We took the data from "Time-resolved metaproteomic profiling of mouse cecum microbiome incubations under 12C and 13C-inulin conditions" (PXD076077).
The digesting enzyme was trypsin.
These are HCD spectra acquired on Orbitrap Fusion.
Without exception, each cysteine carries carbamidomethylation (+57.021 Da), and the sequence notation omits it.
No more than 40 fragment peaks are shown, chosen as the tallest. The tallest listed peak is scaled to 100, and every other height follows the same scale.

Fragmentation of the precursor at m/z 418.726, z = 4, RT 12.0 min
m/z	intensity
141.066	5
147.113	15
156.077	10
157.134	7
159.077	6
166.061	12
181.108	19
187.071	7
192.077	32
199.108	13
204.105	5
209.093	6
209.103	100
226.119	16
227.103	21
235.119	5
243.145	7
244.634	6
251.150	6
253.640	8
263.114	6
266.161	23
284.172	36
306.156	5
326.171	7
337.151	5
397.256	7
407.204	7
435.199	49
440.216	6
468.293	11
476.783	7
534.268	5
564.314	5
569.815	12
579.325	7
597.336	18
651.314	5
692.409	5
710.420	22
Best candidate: AHPEVGENKLEAIHK
Estimated confidence: 99%
Elemental formula: C73H118N22O23 | Matched intensity: 77% | Cleavages seen: 11 of 14 | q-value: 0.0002 | Residues whose order the peaks leave open: A1-H2, G6-E7, N8-K9
Explained peaks: {"147.113": "y1 +K", "284.172": "y2 +H", "397.256": "y3 +I", "468.293": "y4 +A", "597.336": "y5 +E", "710.420": "y6 +L", "476.783": "y8++ +NK", "569.815": "y10++ +GE", "209.103": "b2 +AH", "306.156": "b3 +P", "435.199": "b4 +E", "534.268": "b5 +V", "266.161": "y2-H2O", "579.325": "y5-H2O", "692.409": "y6-H2O", "181.108": "a2", "407.204": "a4", "159.077": "GE-CO internal", "187.071": "GE internal", "199.108": "PE-CO internal", "209.093": "PE-H2O internal", "227.103": "PE internal", "235.119": "HP internal", "243.145": "NK internal", "251.150": "IH internal", "326.171": "PEV internal"}